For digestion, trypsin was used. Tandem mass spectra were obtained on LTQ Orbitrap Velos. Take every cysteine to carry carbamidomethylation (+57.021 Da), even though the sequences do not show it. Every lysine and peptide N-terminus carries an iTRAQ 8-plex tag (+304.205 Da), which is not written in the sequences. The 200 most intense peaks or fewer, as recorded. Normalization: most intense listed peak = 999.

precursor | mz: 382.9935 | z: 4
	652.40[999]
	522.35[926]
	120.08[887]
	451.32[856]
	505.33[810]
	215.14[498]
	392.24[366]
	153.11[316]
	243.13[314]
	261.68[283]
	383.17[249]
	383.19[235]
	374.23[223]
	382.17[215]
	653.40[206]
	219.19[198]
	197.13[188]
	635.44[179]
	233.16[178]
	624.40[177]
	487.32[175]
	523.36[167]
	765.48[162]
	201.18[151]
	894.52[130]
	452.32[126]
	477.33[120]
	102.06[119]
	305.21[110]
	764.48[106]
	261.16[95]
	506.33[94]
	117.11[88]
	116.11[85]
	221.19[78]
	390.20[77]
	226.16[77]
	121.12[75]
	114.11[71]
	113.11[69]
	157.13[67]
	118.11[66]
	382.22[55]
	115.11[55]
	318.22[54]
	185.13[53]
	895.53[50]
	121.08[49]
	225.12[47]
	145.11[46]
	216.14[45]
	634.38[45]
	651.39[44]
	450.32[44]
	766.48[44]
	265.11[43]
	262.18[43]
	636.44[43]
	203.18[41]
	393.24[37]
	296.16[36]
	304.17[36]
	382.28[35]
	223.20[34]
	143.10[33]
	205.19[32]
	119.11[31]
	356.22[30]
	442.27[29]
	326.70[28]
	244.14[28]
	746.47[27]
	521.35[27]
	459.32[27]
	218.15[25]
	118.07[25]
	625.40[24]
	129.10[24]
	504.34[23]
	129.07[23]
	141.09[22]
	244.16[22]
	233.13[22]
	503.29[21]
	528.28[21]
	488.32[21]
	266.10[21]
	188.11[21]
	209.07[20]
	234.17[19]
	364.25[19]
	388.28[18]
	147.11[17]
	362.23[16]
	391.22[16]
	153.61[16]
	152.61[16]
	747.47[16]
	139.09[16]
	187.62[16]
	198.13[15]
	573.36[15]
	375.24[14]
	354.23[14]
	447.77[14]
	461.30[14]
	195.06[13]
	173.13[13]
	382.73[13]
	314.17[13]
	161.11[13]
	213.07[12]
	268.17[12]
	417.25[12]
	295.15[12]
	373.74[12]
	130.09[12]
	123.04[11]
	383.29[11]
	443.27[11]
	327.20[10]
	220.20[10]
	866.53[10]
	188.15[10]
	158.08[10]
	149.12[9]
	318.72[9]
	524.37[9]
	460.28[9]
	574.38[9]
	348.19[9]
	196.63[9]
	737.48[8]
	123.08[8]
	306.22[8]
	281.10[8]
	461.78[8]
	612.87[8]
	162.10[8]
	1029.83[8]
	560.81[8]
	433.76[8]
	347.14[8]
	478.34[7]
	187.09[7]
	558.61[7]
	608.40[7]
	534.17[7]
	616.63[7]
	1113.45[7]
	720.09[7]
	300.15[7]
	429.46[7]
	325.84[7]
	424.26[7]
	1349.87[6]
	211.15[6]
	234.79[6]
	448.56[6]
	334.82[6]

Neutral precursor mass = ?
Take the m/z, subtract 1.00728, multiply what remains by 4, and you get 1527.945 Da.

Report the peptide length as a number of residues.
It has 8 residues.

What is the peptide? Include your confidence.
#1 SLFIEIAK | 99%

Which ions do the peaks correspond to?
- 451.32: y1
- 226.16: y1^2
- 522.35: y2
- 261.68: y2^2
- 635.44: y3
- 318.22: y3^2
- 764.48: y4
- 392.24: b1
- 505.33: b2
- 652.40: b3
- 765.48: b4
- 894.52: b5
- 746.47: y4-18
- 373.74: y4-18^2
- 374.23: y4-17^2
- 487.32: b2-18
- 634.38: b3-18
- 364.25: a1
- 477.33: a2
- 624.40: a3
- 866.53: a5
- 157.13: int IA-28
- 185.13: int IA
- 215.14: int IE-28
- 225.12: int IE-18
- 233.16: int LF-28
- 243.13: int IE
- 261.16: int LF
- 356.22: int IEI
- 390.20: int FIE
- 503.29: int LFIE
- 102.06: E immonium
- 305.21: intact tag
- 113.11: reporter ion
- 114.11: reporter ion
- 115.11: reporter ion
- 116.11: reporter ion
- 117.11: reporter ion
- 118.11: reporter ion
- 119.11: reporter ion
- 121.12: reporter ion
- 216.14: int IE-28 iso1
- 234.17: int LF-28 iso1
- 244.14: int IE iso1
- 262.18: y2^2 iso1
- 318.72: y3^2 iso1
- 393.24: b1 iso1
- 452.32: y1 iso1
- 478.34: a2 iso1
- 488.32: b2-18 iso1
- 506.33: b2 iso1
- 523.36: y2 iso1
- 625.40: a3 iso1
- 636.44: y3 iso1
- 653.40: b3 iso1
- 747.47: y4-18 iso1
- 766.48: b4 iso1
- 895.53: b5 iso1

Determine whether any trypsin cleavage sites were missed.
No, none.

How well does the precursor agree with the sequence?
From the calculated m/z, 382.9944, an error of -2.4 ppm follows.